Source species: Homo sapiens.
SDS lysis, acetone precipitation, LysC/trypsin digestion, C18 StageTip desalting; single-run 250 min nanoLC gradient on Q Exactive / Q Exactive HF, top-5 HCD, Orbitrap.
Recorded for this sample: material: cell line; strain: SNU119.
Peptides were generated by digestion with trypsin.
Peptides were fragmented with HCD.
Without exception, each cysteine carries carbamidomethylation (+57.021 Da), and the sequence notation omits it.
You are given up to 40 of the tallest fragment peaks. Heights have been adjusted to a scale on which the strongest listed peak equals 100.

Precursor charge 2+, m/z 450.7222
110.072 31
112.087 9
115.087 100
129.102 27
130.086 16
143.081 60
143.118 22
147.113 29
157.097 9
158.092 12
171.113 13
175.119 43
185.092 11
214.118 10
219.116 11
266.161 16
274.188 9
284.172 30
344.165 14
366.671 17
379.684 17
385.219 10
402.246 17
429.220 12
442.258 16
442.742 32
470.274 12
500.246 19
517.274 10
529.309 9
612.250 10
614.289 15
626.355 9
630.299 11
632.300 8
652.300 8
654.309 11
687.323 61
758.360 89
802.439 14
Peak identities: 147.113 = y1+ | 284.172 = y2+ | 470.274 = y4+ | 630.299 = y5+ | 687.323 = y6+ | 344.165 = y6++ | 758.360 = y7+ | 379.684 = y7++ | 143.081 = b1+ | 214.118 = b2+ | 129.102 = y1-H2O+ | 130.086 = y1-NH3+ | 266.161 = y2-H2O+ | 115.087 = a1+ | 110.072 = imm H
Assignment: [+43.0058]-VAGCSVHK
Est. probability: 0.99
Modified residues: carbamylation on the N-terminus; Molecular formula: C36H61N13O12S; Calculated monoisotopic mass: 899.4283 Da; Precursor mass error: +1.7 ppm; Matched intensity: 59%; Measured neutral mass: 899.430 Da; Order not fixed by the main ion series: S5-V6